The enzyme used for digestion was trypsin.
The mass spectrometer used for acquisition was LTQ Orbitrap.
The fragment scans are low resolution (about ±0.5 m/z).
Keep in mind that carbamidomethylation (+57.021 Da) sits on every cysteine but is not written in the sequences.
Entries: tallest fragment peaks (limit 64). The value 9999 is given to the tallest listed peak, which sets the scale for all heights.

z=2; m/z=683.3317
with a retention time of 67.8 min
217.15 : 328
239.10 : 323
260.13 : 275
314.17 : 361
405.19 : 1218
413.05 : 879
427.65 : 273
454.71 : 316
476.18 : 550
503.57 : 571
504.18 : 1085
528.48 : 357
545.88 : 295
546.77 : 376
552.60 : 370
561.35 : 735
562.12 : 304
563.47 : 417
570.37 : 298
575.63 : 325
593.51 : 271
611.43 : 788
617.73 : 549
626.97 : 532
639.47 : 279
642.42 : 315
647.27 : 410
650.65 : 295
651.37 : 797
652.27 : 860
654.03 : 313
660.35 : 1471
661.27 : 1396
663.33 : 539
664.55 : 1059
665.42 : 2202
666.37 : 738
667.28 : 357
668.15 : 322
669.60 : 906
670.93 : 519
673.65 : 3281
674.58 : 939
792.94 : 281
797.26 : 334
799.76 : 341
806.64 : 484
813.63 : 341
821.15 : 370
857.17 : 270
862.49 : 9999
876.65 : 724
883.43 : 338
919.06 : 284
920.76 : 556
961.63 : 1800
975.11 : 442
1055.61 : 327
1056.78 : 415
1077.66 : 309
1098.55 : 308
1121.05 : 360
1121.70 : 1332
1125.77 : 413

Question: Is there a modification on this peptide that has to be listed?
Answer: No.

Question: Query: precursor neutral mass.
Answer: (m/z − 1.00728) × 2 = 1364.649 Da.

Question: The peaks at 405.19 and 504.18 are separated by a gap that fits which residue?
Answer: The step is 98.99; valine (V) has residue mass 99.07 and matches it.

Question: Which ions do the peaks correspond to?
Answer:
862.49  y7
961.63  y8
1121.70  y9
405.19  b3
504.18  b4
217.15  a2

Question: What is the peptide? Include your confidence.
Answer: MLCVPFDNLEK
Match probability: 0.99